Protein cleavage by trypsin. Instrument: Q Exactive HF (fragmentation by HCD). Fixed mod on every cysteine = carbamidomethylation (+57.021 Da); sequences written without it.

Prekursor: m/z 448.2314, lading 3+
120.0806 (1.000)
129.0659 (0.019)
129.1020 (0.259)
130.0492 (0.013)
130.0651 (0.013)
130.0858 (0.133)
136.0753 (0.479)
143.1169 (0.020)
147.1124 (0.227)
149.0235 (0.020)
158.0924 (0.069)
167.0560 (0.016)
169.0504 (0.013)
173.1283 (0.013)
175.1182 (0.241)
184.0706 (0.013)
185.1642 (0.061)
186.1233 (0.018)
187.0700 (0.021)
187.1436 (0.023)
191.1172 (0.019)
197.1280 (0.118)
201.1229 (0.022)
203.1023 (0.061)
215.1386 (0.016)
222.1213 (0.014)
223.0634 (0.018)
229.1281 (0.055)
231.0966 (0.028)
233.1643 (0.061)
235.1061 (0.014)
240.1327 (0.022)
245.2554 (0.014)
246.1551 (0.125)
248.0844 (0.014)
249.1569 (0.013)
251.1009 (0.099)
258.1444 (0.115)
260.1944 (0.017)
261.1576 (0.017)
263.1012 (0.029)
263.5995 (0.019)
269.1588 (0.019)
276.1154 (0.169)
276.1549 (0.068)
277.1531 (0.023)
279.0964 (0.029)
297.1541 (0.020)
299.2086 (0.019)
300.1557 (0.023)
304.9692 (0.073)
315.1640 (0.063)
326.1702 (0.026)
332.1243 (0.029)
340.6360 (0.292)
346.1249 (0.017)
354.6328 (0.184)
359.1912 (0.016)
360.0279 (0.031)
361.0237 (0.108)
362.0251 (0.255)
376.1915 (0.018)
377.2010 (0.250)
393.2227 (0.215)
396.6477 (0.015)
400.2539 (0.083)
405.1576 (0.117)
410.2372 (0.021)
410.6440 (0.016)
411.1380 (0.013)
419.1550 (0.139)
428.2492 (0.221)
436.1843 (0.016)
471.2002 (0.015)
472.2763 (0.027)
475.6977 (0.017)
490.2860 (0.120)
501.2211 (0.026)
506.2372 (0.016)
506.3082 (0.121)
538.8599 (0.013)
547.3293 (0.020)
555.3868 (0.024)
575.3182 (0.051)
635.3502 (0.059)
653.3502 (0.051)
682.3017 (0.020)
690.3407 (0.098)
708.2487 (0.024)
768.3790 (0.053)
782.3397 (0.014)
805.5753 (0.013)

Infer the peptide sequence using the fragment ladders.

The precursor's neutral mass is 1341.672 Da, given m/z 448.2314 and charge 3+.

y-ion ladder, read starting at the C-terminus, from H2O plus a proton (19.018):
y1 147.1124: +128.0946 = K
y2 276.1549: +129.0425 = E
y3 377.2010: +101.0461 = T
y4 490.2860: +113.0850 = L/I
y5 653.3502: +163.0642 = Y
y6 768.3790: +115.0288 = D
Last y -> MH+ (whole peptide): 574.30 = residues not identified by this step

Stepping through the b ions from the N-terminus, beginning from a proton (1.007):
b2 186.1233: +185.1160 = possibly G + K
b3 315.1640: +129.0407 = E
b4 428.2492: +113.0852 = L/I
b5 575.3182: +147.0690 = F
b6 690.3407: +115.0225 = D

Reading, N- to C-terminus: [185.1160]ELFDYLTEK (unresolved stretches are given as masses). Leu and Ile weigh the same, so both are written L.

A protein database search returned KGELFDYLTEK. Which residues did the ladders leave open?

185.1160 = KG (calculated 185.116)
Whole peptide: calculated 1341.682 Da, measured 1341.672.

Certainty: 99%
Marked peaks: y(1) at 147.1124, y(2) at 276.1549, y(3) at 377.2010, y(4) at 490.2860, y(5) at 653.3502, y(6) at 768.3790, b(2) at 186.1233, b(3) at 315.1640, b(4) at 428.2492, b(5) at 575.3182, b(6) at 690.3407, y(1)-H2O at 129.1020, y(1)-NH3 at 130.0858, y(2)-H2O at 258.1444, y(3)-H2O at 359.1912, y(4)-H2O at 472.2763, b(3)-H2O at 297.1541, b(4)-H2O at 410.2372, a(4) at 400.2539, internal-GE at 187.0700, internal-LT-CO at 187.1436, internal-LT-H2O at 197.1280, internal-TE-CO at 203.1023, internal-LT at 215.1386, internal-TE at 231.0966, internal-LF-CO at 233.1643, internal-FD-CO at 235.1061, internal-YL-CO at 249.1569, internal-DY-CO at 251.1009, internal-LF at 261.1576, internal-FD at 263.1012, internal-YL at 277.1531, internal-DY at 279.0964, internal-GEL at 300.1557, imm(F) at 120.0806, imm(Y) at 136.0753